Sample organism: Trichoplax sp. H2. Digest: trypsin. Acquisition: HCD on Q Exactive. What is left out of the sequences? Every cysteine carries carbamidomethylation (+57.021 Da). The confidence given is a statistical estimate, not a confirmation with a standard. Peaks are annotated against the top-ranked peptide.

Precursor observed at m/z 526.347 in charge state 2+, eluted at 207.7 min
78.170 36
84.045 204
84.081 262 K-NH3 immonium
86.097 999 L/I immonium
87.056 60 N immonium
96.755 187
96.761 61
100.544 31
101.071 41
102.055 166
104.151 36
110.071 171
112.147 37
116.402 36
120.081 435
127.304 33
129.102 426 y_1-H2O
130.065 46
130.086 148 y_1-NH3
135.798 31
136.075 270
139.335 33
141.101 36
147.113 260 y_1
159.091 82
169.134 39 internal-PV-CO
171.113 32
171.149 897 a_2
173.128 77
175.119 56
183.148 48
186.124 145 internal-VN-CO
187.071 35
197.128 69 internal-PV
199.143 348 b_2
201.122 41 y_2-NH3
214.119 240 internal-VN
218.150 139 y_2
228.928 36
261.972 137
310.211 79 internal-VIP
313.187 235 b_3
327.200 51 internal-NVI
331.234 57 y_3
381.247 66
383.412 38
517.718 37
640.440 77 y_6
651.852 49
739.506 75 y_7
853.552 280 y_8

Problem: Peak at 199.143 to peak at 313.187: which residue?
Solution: Between the peaks lies a gap of 114.044, matching asparagine (N), for which the residue mass is 114.043.

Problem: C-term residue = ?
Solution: K (lysine).

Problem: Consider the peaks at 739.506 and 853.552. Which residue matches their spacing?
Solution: Peak-to-peak difference 114.046; matches asparagine (N), residue mass 114.043.

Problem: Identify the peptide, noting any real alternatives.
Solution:
1) VVNVIPVIAK (prob. 99%)

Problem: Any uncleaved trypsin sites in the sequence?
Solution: None present.

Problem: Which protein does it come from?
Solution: Septin-type G domain-containing protein (TRIADDRAFT_21019, B3RMJ1, Trichoplax adhaerens), residues 176 to 185.

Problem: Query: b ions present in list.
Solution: b2 and b3.